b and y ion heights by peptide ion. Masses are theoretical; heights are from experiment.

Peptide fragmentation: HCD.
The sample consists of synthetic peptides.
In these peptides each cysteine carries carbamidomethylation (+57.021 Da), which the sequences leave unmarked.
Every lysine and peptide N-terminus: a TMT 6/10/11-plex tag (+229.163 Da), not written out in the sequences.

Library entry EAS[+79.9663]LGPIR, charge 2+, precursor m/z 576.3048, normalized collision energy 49
peak 175.119 1000 y1
peak 288.203 40 y2
peak 359.213 570 b1
peak 385.256 140 y3
peak 430.250 230 b2
peak 442.277 200 y4
peak 555.361 100 y5

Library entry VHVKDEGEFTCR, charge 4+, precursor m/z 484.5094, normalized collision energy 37
peak 175.119 170 y1
peak 218.602 20 y3^2+
peak 233.652 430 b2^2+
peak 283.187 70 b3^2+
peak 292.136 40 y4^2+
peak 308.213 210 b4^3+
peak 329.239 490 b1
peak 335.150 210 y2
peak 346.555 970 b5^3+
peak 389.569 180 b6^3+
peak 408.576 240 b7^3+
peak 436.197 540 y3
peak 451.591 140 b8^3+
peak 461.816 170 b4^2+
peak 466.298 1000 b2
peak 500.613 10 b9^3+
peak 519.329 330 b5^2+
peak 565.366 50 b3
peak 583.266 550 y4
peak 583.850 140 b6^2+
peak 612.361 220 b7^2+
peak 676.882 220 b8^2+
peak 685.832 260 y9^2+
peak 712.308 110 y5
peak 735.366 70 y10^2+
peak 750.417 10 b9^2+
peak 769.330 260 y6
peak 898.372 100 y7
peak 1013.399 70 y8

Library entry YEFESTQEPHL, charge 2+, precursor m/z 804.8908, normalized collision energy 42
peak 269.161 1000 y2
peak 366.214 390 y3
peak 393.234 370 b1
peak 522.276 770 b2
peak 669.345 500 b3
peak 798.387 740 b4
peak 885.419 470 b5
peak 986.467 220 b6
peak 1087.505 30 y9
peak 1114.525 160 b7
peak 1243.568 90 b8

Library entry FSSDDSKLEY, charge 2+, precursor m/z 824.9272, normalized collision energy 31
peak 377.239 220 b1
peak 464.271 80 b2
peak 551.303 40 b3
peak 613.327 330 b7^2+
peak 666.330 350 b4
peak 669.869 420 b8^2+
peak 734.390 1000 b9^2+
peak 781.357 690 b5
peak 868.498 620 y5
peak 983.525 340 y6
peak 1098.552 90 y7
peak 1185.584 150 y8
peak 1272.616 370 y9

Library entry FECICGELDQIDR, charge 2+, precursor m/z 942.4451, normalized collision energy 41
peak 175.119 1000 y1
peak 290.146 100 y2
peak 377.239 330 b1
peak 403.230 60 y3
peak 506.281 410 b2
peak 531.289 750 y4
peak 646.315 60 y5
peak 666.312 550 b3
peak 759.400 100 y6
peak 779.396 240 b4
peak 888.442 20 y7
peak 939.427 140 b5
peak 945.464 80 y8
peak 996.448 130 b6
peak 1105.494 90 y9
peak 1125.491 210 b7
peak 1218.578 40 y10
peak 1238.575 30 b8
peak 1353.602 100 b9
peak 1378.609 60 y11
peak 1481.660 10 b10
peak 1507.652 30 y12

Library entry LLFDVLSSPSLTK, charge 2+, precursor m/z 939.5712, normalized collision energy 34
peak 343.254 660 b1
peak 376.276 370 y1
peak 456.338 560 b2
peak 477.323 290 y2
peak 590.407 90 y3
peak 603.407 300 b3
peak 677.440 40 y4
peak 718.434 1000 b4
peak 774.492 780 y5
peak 817.502 470 b5
peak 861.524 360 y6
peak 948.556 510 y7
peak 1017.618 180 b7
peak 1061.640 300 y8
peak 1104.650 130 b8
peak 1160.709 230 y9
peak 1275.736 100 y10
peak 1288.735 10 b10
peak 1401.819 20 b11
peak 1422.804 90 y11
peak 1535.888 50 y12

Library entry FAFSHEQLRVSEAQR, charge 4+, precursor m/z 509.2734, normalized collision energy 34
peak 175.119 150 y1
peak 303.178 20 y2
peak 374.215 130 y3
peak 377.239 130 b1
peak 410.221 140 b5^2+
peak 423.233 30 y7^2+
peak 448.276 480 b2
peak 451.573 470 y11^3+
peak 474.742 130 b6^2+
peak 479.775 100 y8^2+
peak 480.583 110 y12^3+
peak 503.257 50 y4
peak 511.279 20 b11^3+
peak 529.606 20 y13^3+
peak 538.772 80 b7^2+
peak 543.804 490 y9^2+
peak 553.285 40 y14^3+
peak 554.293 60 b12^3+
peak 577.972 40 b13^3+
peak 590.289 100 y5
peak 595.344 350 b3
peak 608.326 1000 y10^2+
peak 620.658 20 b14^3+
peak 676.855 290 y11^2+
peak 682.376 370 b4
peak 689.358 60 y6
peak 720.371 150 y12^2+
peak 793.905 30 y13^2+
peak 819.435 10 b5
peak 829.424 40 y14^2+
peak 830.936 30 b12^2+
peak 866.454 20 b13^2+

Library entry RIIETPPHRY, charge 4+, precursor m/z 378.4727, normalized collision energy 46
peak 193.639 1000 b1^2+
peak 250.181 330 b2^2+
peak 306.723 320 b3^2+
peak 338.182 260 y2
peak 371.245 510 b4^2+
peak 386.271 290 b1
peak 421.768 50 b5^2+
peak 475.241 410 y3
peak 499.355 120 b2
peak 572.294 500 y4
peak 612.439 100 b3
peak 741.482 40 b4

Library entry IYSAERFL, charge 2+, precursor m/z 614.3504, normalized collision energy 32
peak 132.102 68 y1
peak 279.170 230 y2
peak 343.254 500 b1
peak 435.271 297 y3
peak 475.269 1000 b6^2+
peak 506.318 189 b2
peak 548.803 203 b7^2+
peak 564.314 27 y4
peak 593.350 176 b3
peak 635.351 54 y5
peak 664.387 297 b4
peak 722.383 162 y6
peak 793.429 324 b5
peak 885.446 514 y7

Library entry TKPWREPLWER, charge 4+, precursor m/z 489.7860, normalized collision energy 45
peak 175.119 1000 y1
peak 304.162 150 y2
peak 344.742 780 b2^2+
peak 350.692 10 y5^2+
peak 376.574 100 b5^3+
peak 393.268 50 b3^2+
peak 419.589 40 b6^3+
peak 451.940 60 b7^3+
peak 486.308 200 b4^2+
peak 489.634 20 b8^3+
peak 490.241 360 y3
peak 493.264 20 y7^2+
peak 551.661 10 b9^3+
peak 564.358 20 b5^2+
peak 586.304 40 y8^2+
peak 594.675 20 b10^3+
peak 603.325 220 y4
peak 628.879 10 b6^2+
peak 634.830 80 y9^2+
peak 677.406 30 b7^2+
peak 688.476 40 b2
peak 700.378 670 y5
peak 733.948 30 b8^2+
peak 813.459 50 y10^2+
peak 829.420 120 y6
peak 971.608 10 b4